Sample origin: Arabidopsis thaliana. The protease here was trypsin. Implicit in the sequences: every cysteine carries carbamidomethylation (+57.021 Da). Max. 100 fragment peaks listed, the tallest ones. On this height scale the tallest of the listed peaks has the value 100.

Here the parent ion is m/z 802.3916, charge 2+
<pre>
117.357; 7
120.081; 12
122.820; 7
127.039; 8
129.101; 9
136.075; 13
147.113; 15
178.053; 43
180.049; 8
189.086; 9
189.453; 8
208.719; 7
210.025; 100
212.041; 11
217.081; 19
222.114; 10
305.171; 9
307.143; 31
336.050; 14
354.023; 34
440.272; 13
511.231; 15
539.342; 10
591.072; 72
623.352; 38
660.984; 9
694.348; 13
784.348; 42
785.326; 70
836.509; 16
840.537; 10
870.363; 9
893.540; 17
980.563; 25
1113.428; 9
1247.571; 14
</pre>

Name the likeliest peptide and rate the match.
SEYDESGPSIVHRK
Confidence: almost certain, 99%

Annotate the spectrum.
{"y1": 147.113, "y3": 440.272, "y4": 539.342, "y7": 836.509, "y8": 893.540, "y9": 980.563, "y12 2+": 694.348, "b2": 217.081, "y1-H2O": 129.101, "a2": 189.086, "Imm-Y": 136.075}

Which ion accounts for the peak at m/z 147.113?
m/z 147.113 is due to y1, that is, the last residue (K), charge 1+.